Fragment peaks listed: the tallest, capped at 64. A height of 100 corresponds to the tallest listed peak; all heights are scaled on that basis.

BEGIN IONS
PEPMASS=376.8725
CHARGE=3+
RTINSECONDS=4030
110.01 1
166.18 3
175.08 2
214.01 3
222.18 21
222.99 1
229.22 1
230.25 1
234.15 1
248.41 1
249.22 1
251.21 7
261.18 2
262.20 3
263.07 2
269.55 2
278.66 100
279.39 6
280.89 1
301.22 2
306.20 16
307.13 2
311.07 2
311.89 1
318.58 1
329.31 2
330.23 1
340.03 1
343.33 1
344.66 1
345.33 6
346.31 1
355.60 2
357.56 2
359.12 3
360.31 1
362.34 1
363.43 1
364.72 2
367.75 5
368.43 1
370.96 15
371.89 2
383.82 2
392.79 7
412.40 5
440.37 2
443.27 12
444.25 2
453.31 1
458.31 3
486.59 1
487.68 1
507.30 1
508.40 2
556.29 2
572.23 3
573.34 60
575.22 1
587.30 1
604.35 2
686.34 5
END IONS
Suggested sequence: [TMT6plex]-DLDLHMR, probability 0.99
Mods: a TMT 6/10/11-plex tag on the N-terminus; Formula: C45[13C]4H82N13[15N]O14S; Calculated monoisotopic mass: 1127.5960 Da; Matched intensity: 73%; Cleavages seen: 6 of 6; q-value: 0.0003; Species: Paratrimastix pyriformis; Stretches of unproven order: none
Labelled peaks:
* 175.08 = y1
* 222.18 = y3++
* 278.66 = y4++
* 306.20 = y2
* 345.33 = b1
* 370.96 = p-H2O+++
* 392.79 = y6++
* 412.40 = b5++
* 443.27 = y3
* 444.25 = y3 13C
* 458.31 = b2
* 573.34 = b3
* 686.34 = b4

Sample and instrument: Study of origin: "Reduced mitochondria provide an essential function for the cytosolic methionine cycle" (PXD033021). Source organism: Paratrimastix pyriformis. Sample conditions: material: cells; tmt channels: differential centrifugation subcellular fractions (LOPIT). Digestion protease: trypsin. Instrument: Orbitrap Fusion; fragmentation: CID. Fragments were measured at unit resolution, so match them within 0.5 m/z.